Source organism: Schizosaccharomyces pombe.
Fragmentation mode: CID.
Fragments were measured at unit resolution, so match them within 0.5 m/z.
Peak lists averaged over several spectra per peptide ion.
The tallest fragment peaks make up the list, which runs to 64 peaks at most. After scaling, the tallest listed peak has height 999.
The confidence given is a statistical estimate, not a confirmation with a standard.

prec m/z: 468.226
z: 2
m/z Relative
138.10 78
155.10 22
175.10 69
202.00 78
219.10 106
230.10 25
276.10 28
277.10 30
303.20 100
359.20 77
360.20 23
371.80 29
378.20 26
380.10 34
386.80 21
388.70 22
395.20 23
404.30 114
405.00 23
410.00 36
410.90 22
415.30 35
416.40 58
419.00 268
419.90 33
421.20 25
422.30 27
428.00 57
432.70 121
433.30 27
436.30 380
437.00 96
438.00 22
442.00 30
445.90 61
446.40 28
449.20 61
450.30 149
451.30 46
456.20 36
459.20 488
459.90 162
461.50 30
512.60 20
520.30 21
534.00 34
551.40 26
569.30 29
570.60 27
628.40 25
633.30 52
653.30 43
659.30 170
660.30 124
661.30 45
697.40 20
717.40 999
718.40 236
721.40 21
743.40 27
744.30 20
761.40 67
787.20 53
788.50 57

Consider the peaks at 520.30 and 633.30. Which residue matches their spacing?
Observed 113.00, residue mass 113.08, matched to leucine or isoleucine (L/I).

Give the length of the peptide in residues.
Its length is 8 residues.

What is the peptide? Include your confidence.
AM[Oxidation]GPM[Oxidation]IQR (prob. 0.99)

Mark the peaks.
175.10 is y1, 219.10 is b2, 276.10 is b3, 303.20 is y2, 416.40 is y3, 432.70 is y7++, 459.20 is precursor-H2O++, 520.30 is b5, 633.30 is b6, 717.40 is y6, 718.40 is y6 isotope, 743.40 is b7-H2O, 761.40 is b7

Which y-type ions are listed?
y1, y2, y3, y6 and y7.

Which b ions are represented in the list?
b2, b3, b5, b6 and b7.

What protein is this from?
Mitochondrial protein import protein mas5 (mas5, O74752), residues 167 to 174.

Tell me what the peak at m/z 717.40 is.
The peak at m/z 717.40 is assigned to y6, which represents the last 6 residues (GPMIQR), charge 1+.